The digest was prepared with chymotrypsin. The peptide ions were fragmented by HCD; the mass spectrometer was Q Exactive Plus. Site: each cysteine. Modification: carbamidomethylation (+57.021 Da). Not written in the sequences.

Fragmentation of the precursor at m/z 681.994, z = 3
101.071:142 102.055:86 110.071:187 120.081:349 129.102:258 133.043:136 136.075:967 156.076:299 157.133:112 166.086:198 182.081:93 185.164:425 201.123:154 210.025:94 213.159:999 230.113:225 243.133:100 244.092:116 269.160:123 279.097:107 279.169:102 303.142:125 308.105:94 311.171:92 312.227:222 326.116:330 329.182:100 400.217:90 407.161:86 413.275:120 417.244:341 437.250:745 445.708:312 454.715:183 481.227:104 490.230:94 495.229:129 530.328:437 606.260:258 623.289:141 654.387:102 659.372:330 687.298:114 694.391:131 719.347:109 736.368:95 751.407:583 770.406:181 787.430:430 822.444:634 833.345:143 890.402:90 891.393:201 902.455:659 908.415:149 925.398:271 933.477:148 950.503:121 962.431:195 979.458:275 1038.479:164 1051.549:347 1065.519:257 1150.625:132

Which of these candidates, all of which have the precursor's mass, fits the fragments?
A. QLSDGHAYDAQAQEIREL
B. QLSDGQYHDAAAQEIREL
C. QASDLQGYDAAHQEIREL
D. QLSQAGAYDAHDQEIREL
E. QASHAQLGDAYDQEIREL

QASHAQLGDAYDQEIREL (E). b and y ion matches: 5 for A, 5 for B, 4 for C, 6 for D and 13 for E.

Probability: 0.99
Labelled peaks:
- y(3)+, 417.24
- y(4)+, 530.33
- y(5)+, 659.37
- y(6)+, 787.43
- y(7)+, 902.46
- y(8)+, 1065.52
- b(5)+, 495.23
- b(6)+, 623.29
- b(7)+, 736.37
- b(9)+, 908.42
- b(9)++, 454.72
- b(10)+, 979.46
- b(10)++, 490.23
- y(2)-H2O+, 243.13
- y(3)-NH3+, 400.22
- y(6)-NH3+, 770.41
- b(4)-NH3+, 407.16
- b(6)-NH3+, 606.26
- b(6)-H2O++, 303.14
- b(7)-NH3+, 719.35
- b(9)-H2O+, 890.40
- b(9)-NH3+, 891.39
- b(9)-H2O++, 445.71
- b(10)-NH3+, 962.43
- b(10)-H2O++, 481.23
- a(1)+, 101.07
- internal DQ, 244.09
- internal YD, 279.10
- imm E, 102.06
- imm H, 110.07
- imm Y, 136.08